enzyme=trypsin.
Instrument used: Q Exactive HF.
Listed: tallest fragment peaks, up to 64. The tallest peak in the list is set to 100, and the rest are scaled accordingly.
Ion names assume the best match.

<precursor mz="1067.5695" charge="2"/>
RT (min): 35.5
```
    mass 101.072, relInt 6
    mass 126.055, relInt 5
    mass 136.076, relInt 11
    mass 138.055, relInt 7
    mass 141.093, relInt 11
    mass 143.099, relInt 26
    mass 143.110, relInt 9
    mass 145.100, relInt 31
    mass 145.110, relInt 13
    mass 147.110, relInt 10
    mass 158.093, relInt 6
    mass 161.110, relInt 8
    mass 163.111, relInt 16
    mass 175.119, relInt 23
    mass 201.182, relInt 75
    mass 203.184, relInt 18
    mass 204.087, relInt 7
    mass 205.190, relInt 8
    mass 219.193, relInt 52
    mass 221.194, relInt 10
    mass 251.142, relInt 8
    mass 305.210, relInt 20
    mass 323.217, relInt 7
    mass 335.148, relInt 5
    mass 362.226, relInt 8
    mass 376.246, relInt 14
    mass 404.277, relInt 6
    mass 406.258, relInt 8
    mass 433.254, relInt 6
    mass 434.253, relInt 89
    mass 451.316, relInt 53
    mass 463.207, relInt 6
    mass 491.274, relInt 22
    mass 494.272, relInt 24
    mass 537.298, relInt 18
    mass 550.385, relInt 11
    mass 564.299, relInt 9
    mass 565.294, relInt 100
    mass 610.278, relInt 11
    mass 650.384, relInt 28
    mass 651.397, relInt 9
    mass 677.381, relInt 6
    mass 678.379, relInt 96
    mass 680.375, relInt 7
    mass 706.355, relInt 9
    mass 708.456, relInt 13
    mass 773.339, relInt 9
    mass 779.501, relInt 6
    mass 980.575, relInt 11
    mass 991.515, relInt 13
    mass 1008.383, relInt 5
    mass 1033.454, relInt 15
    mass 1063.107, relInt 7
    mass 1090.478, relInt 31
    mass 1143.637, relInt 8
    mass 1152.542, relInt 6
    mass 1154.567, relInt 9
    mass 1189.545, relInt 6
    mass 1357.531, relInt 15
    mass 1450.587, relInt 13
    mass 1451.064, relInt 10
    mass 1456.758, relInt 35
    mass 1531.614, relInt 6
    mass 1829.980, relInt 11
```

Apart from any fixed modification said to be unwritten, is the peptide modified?
Yes, the peptide bears an iTRAQ 8-plex tag on the N-terminus and an iTRAQ 8-plex tag on K15.

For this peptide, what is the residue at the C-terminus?
K (lysine).

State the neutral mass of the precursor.
By the relation M = (m/z − 1.00728) × 2, M is 2133.124 Da.

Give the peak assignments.
imm(Y): 136.076
cleaved tag: 305.210
a1: 406.258
b1: 434.253
y1: 451.316
a2: 537.298
y2: 550.385
b2: 565.294
a3: 650.384
b3: 678.379
y4: 708.456
y5: 779.501
y8: 980.575
b6: 991.515
y9: 1143.637
b7: 1154.567
y12: 1456.758

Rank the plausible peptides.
{"(itraq8)-EMLPSEYGGSAGTVK(itraq8)": 0.99}

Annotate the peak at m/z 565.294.
m/z 565.294 is b2: the first 2 residues (EM), charge 1+.

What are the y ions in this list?
y1, y2, y4, y5, y8, y9 and y12.